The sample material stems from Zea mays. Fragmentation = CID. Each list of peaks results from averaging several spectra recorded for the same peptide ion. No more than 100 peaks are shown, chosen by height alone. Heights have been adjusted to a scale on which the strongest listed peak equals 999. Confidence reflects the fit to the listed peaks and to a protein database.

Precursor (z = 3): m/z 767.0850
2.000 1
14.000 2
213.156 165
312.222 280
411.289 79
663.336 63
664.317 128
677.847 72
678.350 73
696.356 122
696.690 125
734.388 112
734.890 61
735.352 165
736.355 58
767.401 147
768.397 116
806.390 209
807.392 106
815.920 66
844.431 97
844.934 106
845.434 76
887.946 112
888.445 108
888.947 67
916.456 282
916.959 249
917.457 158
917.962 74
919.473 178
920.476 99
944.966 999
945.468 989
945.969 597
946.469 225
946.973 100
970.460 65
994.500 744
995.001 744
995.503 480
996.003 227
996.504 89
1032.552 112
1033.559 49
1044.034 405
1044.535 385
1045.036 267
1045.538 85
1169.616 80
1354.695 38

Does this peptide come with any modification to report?
None to report.

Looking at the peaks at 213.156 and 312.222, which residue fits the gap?
The spacing comes out at 99.066. That corresponds to valine (V), residue mass 99.068.

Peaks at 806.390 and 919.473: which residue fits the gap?
Difference 113.083, in line with leucine or isoleucine (L/I) (residue mass 113.084).

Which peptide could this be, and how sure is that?
VLVVGGSGYLGQHLLAASSTVDR
How sure: very high

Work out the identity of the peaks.
b2 = 213.156, b3 = 312.222, b4 = 411.289, y20 3+ = 663.336, y6 = 664.317, y13 2+ = 677.847, y13 2+ isotope = 678.350, y21 3+ = 696.356, y21 3+ isotope = 696.690, y14 2+ = 734.388, y14 2+ isotope = 734.890, y7 = 735.352, y7 isotope = 736.355, y8 = 806.390, y8 isotope = 807.392, y15 2+ = 815.920, y16 2+ = 844.431, y16 2+ isotope = 844.934, y16 2+ 2nd isotope = 845.434, y17 2+ = 887.946, y17 2+ isotope = 888.445, y17 2+ 2nd isotope = 888.947, y18 2+ = 916.456, y18 2+ isotope = 916.959, y18 2+ 2nd isotope = 917.457, y18 2+ 3rd isotope = 917.962, y9 = 919.473, y9 isotope = 920.476, y19 2+ = 944.966, y19 2+ isotope = 945.468, y19 2+ 2nd isotope = 945.969, y19 2+ 3rd isotope = 946.469, y20 2+ = 994.500, y20 2+ isotope = 995.001, y20 2+ 2nd isotope = 995.503, y20 2+ 3rd isotope = 996.003, y10 = 1032.552, y10 isotope = 1033.559, y21 2+ = 1044.034, y21 2+ isotope = 1044.535, y21 2+ 2nd isotope = 1045.036, y21 2+ 3rd isotope = 1045.538, y11 = 1169.616, y13 = 1354.695